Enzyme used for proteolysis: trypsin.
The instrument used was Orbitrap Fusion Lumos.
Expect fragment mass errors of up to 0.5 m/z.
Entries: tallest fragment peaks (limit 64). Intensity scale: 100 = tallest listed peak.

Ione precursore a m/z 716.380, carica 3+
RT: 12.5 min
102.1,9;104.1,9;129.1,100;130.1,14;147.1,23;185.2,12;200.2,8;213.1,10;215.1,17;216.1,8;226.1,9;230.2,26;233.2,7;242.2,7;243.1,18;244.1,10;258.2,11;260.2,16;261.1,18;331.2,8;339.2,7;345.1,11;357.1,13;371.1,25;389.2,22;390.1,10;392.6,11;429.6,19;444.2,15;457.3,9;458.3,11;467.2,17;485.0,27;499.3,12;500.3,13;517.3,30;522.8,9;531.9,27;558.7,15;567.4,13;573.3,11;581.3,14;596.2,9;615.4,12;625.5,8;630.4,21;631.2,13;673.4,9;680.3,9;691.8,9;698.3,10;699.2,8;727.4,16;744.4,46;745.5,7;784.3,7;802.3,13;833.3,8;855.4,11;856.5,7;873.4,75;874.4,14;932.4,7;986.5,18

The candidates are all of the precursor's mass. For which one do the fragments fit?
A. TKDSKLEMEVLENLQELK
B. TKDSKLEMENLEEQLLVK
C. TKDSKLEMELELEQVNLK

Answer A: TKDSKLEMEVLENLQELK. Number of matched b and y ions: 15 for A, 8 for B and 8 for C.

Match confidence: 99%
Assignments: 147.1: y1; 260.2: y2; 389.2: y3; 517.3: y4; 630.4: y5; 744.4: y6; 873.4: y7; 986.5: y8; 230.2: b2; 467.2: b8^2; 531.9: b9^2; 581.3: b10^2; 129.1: y1-H2O; 242.2: y2-H2O; 243.1: y2-NH3; 499.3: y4-H2O; 500.3: y4-NH3; 727.4: y6-NH3; 855.4: y7-H2O; 213.1: b2-NH3; 784.3: b7-H2O; 522.8: b9-H2O^2; 673.4: b6 or y11^2; 104.1: immonium M; 745.5: y6+i; 874.4: y7+i